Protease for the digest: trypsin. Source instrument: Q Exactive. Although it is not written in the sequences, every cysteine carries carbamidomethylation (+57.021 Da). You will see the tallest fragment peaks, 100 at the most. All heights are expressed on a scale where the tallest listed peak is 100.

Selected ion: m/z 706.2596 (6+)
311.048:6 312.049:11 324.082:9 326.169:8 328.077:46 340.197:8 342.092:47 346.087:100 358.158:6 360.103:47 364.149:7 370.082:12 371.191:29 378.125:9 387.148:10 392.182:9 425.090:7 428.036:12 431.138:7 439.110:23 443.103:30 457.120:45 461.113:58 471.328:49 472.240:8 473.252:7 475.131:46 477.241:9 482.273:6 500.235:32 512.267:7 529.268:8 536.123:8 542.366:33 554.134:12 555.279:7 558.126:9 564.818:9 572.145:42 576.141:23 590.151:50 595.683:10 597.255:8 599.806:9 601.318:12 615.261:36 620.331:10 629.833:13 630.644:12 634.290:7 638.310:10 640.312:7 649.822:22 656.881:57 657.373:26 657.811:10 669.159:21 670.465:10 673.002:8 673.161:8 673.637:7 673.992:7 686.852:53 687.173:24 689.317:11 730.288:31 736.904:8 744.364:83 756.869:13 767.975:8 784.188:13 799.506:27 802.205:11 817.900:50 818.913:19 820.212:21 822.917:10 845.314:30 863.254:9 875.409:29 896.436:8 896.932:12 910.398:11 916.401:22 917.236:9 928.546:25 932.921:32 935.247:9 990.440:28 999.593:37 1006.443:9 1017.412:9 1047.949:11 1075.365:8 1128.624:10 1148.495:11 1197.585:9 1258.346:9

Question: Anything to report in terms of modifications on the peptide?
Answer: The answer is no.

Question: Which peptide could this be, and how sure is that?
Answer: LAADEDDDDDDEDDDDEDDDDDDFDDEEAEEKAPVKK
Confidence: 0.99

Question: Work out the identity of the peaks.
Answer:
342.092,internal-DED-18
346.087,internal-DDD
360.103,internal-DED
371.191,b4
387.148,internal-AADE
431.138,internal-ADED
461.113,internal-DDDD
471.328,y4
472.240,a5
475.131,internal-DEDD
500.235,b5
542.366,y5
564.818,y10^2
597.255,b6-18
615.261,b6
620.331,y11-18^2
670.465,y6
686.852,y12^2
730.288,b7
744.364,y13^2
799.506,y7
817.900,y14^2
845.314,b8
875.409,y15^2
928.546,y8
932.921,y16^2
990.440,y17^2
999.593,y9
1047.949,y18^2
1075.365,b10
1128.624,y10

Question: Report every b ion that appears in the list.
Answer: b4, b5, b6, b7, b8 and b10.

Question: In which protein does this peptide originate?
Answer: Nucleophosmin (NPM1, F7AWJ2, Macaca mulatta), residues 158 to 194 (other genes whose proteins hold it: 2).